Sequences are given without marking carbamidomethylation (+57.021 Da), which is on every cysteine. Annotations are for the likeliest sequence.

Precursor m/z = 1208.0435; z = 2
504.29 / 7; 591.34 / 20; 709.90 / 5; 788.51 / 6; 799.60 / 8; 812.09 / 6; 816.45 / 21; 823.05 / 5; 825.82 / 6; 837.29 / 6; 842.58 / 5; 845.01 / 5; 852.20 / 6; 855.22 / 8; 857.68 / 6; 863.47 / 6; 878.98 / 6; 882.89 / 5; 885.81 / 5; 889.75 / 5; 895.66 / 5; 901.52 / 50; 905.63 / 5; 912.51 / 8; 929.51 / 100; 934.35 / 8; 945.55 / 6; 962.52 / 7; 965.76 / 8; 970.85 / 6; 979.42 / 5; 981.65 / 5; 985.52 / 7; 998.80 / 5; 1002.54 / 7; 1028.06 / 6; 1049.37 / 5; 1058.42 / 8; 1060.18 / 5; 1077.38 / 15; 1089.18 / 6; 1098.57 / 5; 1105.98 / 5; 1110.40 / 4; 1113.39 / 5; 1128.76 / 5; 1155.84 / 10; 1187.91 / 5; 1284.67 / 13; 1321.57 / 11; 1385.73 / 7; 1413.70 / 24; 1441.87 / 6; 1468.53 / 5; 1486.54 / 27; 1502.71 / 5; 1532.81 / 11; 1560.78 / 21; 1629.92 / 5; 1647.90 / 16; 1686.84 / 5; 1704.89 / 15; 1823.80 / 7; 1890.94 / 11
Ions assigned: 929.51 = b8, 901.52 = a8, 1486.54 = y12, 1413.70 = b12, 816.45 = b7, 1560.78 = b13, 591.34 = b5, 1647.90 = b14, 1704.89 = b15, 1284.67 = b11, 1532.81 = a13, 1890.94 = b16, 912.51 = b8-NH3, 855.22 = y7, 504.29 = b4, 1385.73 = a12, 1002.54 = y8, 837.29 = y7-H2O, 788.51 = a7, 1468.53 = y12-H2O, 1686.84 = b15-H2O, 1113.39 = y9-H2O, 1629.92 = b14-H2O
Shortlist: {"RFSLSPQLPEEEFSGWDEDF": "confident"}
PTMs: none
Elemental formula: C110H151N25O37
Precursor mass error: +0.9 ppm
Intensity explained: 61%
Cleavages seen: 10 of 19
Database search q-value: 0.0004
Neutral mass: 2414.072 Da
Residues the ladder does not order: R1-L4, P6-Q7, P9-E11, D17-F20

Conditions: The sample derives from Pogona vitticeps. For digestion, trypsin was used. The instrument used was Orbitrap Fusion Lumos. Expect fragment mass errors of up to 0.5 m/z.